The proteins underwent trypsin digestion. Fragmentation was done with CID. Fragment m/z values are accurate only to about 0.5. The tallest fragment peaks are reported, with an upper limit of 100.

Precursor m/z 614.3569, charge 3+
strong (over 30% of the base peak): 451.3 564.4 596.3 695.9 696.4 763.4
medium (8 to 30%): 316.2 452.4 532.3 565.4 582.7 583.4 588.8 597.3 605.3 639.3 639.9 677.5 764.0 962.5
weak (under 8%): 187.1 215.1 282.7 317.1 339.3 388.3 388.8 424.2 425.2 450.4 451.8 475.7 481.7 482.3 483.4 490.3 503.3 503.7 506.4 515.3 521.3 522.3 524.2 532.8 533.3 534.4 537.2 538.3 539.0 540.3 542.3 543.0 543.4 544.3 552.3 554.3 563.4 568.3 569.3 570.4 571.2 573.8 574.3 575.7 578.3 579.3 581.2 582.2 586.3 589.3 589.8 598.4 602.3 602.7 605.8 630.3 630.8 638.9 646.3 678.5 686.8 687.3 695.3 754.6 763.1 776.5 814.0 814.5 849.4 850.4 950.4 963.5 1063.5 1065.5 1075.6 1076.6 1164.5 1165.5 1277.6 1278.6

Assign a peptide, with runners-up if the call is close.
DVTPPPETEVVLIK[+304.2071]
How sure: 99%

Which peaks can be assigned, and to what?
{"a2": 187.1, "b2": 215.1, "b3": 316.2, "y1": 451.3, "y2": 564.4, "y2 iso1": 565.4, "b11^2": 582.7, "b6-H2O": 589.3, "b12^2": 639.3, "y3": 677.5, "y3 iso1": 678.5, "b13^2": 695.9, "y11^2": 763.4, "y12^2": 814.0, "b10": 1065.5, "b11": 1164.5, "b11 iso1": 1165.5, "b12": 1277.6, "b12 iso1": 1278.6}

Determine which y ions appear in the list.
y1, y2, y3, y11 and y12.

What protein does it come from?
Microtubule-associated protein 4 (MAP4, P27816), residues 519 to 532.

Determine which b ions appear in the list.
b2, b3, b10, b11, b12 and b13.

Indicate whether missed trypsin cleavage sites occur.
None.